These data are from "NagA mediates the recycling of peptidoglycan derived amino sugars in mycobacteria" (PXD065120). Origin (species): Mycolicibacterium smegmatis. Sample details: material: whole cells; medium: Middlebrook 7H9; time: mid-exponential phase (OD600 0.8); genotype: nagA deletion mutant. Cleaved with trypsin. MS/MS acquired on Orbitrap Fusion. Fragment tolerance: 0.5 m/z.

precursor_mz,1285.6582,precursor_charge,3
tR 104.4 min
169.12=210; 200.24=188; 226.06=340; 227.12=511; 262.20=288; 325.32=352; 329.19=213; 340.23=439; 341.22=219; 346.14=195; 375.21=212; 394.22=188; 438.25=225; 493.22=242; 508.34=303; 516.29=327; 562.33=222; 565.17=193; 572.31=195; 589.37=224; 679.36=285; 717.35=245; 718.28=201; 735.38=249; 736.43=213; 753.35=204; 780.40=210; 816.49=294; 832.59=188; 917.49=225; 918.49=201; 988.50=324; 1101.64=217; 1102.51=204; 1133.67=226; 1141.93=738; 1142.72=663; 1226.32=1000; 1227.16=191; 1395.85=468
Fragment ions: y3 +QAK at 346.14; y5 +GL at 516.29; y6 +Y at 679.36; y6²⁺ at 340.23; y7 +H at 816.49; y8 +T at 917.49; y9 +A at 988.50; y10 +L at 1101.64; y21²⁺ at 1141.93; b7 at 753.35; y3-NH3 at 329.19; b7-H2O at 735.38
Sequences that fit:
#1 STVGFNFLAEPELPAPQVSEAQAEQILATHYGLQAK (good)
PTMs: none
Calculated monoisotopic mass: 3853.9527 Da
Precursor mass error: +0.0 ppm
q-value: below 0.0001
Protein: Aminotransferase class-III (MSMEG_5211, A0R2R8)
Residues: 6-41
Measured neutral mass: 3853.953 Da
Order not shown by the fragments: S1-F7, L8-A15, P16-I26, G32-L33, Q34-K36